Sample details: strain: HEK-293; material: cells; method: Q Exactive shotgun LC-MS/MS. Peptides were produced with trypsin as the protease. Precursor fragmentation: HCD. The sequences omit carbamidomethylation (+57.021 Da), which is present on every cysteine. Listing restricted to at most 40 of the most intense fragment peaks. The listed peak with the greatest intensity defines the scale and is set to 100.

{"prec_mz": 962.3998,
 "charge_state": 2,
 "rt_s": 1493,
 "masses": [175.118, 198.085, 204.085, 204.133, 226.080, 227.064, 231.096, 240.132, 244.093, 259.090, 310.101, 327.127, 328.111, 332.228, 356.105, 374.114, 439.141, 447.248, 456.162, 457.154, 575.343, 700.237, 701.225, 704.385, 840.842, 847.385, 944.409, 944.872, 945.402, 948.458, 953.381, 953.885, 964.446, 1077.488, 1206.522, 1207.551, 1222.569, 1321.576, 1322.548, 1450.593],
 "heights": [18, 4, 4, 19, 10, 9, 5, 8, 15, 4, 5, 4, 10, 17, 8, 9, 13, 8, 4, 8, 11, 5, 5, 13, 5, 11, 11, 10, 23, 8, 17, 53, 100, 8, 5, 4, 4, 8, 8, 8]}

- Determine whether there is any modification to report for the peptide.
  The answer is no.

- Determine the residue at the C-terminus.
  Lysine, i.e. K.

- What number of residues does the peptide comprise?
  16 residues long.

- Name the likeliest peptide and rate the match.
  1. QDTEEDEEEDEKDKGK (confidence 99%)

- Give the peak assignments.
  204.133 y2 +GK, 332.228 y3 +K, 447.248 y4 +D, 575.343 y5 +K, 704.385 y6 +E, 948.458 y8 +ED, 1077.488 y9 +E, 1206.522 y10 +E, 1321.576 y11 +D, 1450.593 y12 +E, 840.842 y14^2+ +TE, 244.093 b2 +QD, 226.080 b2-H2O, 227.064 b2-NH3, 327.127 b3-H2O, 328.111 b3-NH3, 456.162 b4-H2O, 457.154 b4-NH3, 700.237 b6-H2O, 701.225 b6-NH3, 953.381 prec-H2O^2+, 953.885 prec-NH3^2+, 231.096 int TE, 259.090 int EE, 356.105 int EED-H2O, 374.114 int EED

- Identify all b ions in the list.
  b2.